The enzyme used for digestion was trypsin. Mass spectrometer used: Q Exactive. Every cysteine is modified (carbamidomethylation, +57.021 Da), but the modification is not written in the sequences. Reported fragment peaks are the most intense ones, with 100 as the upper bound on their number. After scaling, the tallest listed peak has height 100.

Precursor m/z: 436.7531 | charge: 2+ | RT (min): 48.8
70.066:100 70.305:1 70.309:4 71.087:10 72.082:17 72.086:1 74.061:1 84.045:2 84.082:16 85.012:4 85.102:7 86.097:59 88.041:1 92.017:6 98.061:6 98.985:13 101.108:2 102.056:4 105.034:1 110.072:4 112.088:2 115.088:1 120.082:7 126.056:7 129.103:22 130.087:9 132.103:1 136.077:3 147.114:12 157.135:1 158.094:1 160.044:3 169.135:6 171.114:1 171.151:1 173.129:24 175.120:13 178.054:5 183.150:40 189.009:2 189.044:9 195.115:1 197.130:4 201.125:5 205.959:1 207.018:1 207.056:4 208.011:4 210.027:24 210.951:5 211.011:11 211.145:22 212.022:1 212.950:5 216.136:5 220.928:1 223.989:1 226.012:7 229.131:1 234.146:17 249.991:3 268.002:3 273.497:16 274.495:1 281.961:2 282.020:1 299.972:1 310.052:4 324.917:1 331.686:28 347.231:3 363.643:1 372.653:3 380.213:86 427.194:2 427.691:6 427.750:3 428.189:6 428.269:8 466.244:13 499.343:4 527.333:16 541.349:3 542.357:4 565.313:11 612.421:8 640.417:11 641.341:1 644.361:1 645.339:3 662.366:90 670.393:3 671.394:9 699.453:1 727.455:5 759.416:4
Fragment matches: 70.066 immonium P, 72.082 immonium V, 86.097 immonium L/I, 112.088 immonium R-NH3, 136.077 immonium Y, 158.094 y1-NH3, 169.135 internal-PV-CO, 175.120 y1, 183.150 a2, 195.115 internal-PP, 197.130 internal-PV, 211.145 b2, 229.131 y2-NH3, 331.686 y6++, 380.213 y7++, 427.750 prec-H2O++, 466.244 y4, 565.313 y5, 645.339 y6-NH3, 662.366 y6, 759.416 y7
Possible peptides:
#1 LPPVGYAR | 98%
Modified residues: none; Theoretical neutral mass: 871.4916 Da; Explained intensity: 55%; Bonds covered: 5 of 7; Residues whose order the peaks leave open: G5-A7